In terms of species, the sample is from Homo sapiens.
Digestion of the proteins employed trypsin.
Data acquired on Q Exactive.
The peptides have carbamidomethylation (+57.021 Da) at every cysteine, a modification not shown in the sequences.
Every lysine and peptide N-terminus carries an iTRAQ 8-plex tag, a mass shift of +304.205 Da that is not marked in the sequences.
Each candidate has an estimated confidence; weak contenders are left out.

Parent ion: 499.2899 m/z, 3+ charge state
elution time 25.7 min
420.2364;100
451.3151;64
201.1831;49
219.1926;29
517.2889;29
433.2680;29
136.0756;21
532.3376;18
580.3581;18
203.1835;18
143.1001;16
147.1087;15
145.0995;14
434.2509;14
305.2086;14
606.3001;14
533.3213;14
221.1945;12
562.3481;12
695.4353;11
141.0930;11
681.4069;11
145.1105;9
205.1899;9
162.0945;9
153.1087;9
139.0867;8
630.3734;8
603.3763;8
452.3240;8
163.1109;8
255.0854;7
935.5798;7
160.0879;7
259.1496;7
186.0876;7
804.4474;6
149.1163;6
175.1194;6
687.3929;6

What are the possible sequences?
DPLGQTEK (99%)

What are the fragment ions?
305.2086	cleaved tag
420.2364	b1
451.3151	y1
517.2889	b2
562.3481	y2-H2O
580.3581	y2
630.3734	b3
681.4069	y3
687.3929	b4

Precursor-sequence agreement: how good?
With a calculated m/z of 499.2907, the error comes to -1.6 ppm.

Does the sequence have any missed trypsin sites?
No missed cleavages.